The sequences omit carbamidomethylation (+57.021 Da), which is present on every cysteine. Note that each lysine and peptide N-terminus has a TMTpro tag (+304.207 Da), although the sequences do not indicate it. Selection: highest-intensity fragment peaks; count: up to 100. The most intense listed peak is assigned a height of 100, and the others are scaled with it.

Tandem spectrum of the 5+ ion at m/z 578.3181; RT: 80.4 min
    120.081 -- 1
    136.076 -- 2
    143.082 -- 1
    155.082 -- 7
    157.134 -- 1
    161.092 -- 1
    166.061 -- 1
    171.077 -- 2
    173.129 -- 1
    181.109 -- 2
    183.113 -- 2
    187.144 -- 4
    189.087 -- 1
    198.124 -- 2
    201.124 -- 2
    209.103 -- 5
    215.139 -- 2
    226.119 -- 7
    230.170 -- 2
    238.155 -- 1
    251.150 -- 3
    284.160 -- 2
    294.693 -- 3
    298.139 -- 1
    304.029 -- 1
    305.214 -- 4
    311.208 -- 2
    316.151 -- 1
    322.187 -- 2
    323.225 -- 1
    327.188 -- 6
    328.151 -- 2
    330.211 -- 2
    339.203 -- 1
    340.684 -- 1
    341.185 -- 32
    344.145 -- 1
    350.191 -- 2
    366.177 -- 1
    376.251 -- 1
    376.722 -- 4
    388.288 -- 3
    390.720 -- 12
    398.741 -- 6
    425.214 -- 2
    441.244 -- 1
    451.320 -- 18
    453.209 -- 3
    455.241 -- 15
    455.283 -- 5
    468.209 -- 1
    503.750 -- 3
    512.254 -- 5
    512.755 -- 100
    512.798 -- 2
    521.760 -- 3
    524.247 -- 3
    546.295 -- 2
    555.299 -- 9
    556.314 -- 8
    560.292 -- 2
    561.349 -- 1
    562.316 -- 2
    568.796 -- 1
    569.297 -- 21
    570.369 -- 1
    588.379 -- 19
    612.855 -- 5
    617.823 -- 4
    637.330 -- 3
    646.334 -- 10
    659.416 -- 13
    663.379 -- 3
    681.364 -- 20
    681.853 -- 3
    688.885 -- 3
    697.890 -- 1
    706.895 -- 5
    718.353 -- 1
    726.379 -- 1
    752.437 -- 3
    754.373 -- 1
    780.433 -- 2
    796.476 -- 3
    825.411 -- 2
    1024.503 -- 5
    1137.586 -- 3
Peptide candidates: no confident match

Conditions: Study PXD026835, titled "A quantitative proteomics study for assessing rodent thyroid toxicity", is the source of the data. Source species: Rattus norvegicus. Sample conditions: strain: Wistar (RjHan:WI), male; material: liver; fraction: 2. Proteins were cut into peptides with trypsin. Instrument: Q Exactive HF; fragmentation: HCD.